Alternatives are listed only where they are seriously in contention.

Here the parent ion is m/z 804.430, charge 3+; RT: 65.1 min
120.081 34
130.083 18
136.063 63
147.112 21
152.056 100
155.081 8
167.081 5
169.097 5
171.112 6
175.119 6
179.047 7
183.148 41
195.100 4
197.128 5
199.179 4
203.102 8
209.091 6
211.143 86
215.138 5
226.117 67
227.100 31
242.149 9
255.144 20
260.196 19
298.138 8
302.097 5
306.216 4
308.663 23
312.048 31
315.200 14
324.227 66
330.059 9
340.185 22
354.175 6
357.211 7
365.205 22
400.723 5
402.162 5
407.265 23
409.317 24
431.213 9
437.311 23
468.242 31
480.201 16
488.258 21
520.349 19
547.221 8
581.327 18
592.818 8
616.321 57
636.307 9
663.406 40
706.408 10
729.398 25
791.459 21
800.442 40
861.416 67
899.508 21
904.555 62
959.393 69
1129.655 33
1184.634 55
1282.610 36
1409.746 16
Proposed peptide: LPLLPELQPQPLLPQHDS(+79.97)PAK (confident)
PTMs: phosphorylation on S18
Theoretical neutral mass: 2410.2661 Da
Bond coverage: 9 of 20
Protein: Pantothenate kinase 1 (PANK1, Q8TE04)
Residues: 198-218
Organism: Homo sapiens
Neutral mass: 2410.268 Da
Fragment assignments: 147.112 y(1), 315.200 y(3), 959.393 y(8), 480.201 y(8)^2+, 1282.610 y(11), 211.143 b(2), 324.227 b(3), 437.311 b(4), 663.406 b(6), 904.555 b(8), 1129.655 b(10), 636.307 y(6)-98, 861.416 y(8)-98, 431.213 y(8)-98^2+, 1184.634 y(11)-98, 592.818 y(11)-98^2+, 1409.746 y(13)-98, 306.216 b(3)-18, 899.508 b(16)-17^2+, 183.148 a(2), 409.317 a(4), 169.097 int PA, 209.091 int PE-18, 226.117 int QP, 227.100 int PE, 242.149 int LQ, 340.185 int LPE, 354.175 int QPQ, 468.242 int PELQ

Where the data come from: The origin of the sample is Homo sapiens. Sample details: material: cancer cell line. enzyme=trypsin. Instrument of acquisition: Q Exactive Plus.